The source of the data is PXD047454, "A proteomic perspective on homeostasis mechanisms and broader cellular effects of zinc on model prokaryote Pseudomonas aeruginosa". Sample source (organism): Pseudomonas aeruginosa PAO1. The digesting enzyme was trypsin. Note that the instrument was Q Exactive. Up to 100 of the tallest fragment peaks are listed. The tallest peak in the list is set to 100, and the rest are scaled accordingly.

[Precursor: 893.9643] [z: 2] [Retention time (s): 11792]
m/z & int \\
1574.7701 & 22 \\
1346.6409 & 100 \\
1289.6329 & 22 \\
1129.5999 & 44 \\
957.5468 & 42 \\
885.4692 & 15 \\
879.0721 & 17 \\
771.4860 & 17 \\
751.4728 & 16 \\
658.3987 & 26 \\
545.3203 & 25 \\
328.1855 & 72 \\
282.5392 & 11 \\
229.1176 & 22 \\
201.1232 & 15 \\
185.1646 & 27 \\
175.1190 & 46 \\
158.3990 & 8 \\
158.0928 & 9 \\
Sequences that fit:
1) VLDLGC[Carbamidomethyl]GDGELLAWLR - 0.99
Mods: carbamidomethylation on C6
Chemical formula: C79H127N21O24S
Theoretical neutral mass: 1785.9084 Da
Protein's organism: Pseudomonas aeruginosa
Neutral mass: 1785.914 Da
Fragment assignments: 1346.6409 -> y12, 328.1855 -> b3, 175.1190 -> y1, 1129.5999 -> y10, 957.5468 -> y8, 185.1646 -> a2, 658.3987 -> y5, 545.3203 -> y4, 1289.6329 -> y11, 1574.7701 -> y14, 229.1176 -> internal LD, 771.4860 -> y6, 201.1232 -> internal LD-CO, 158.0928 -> y1-NH3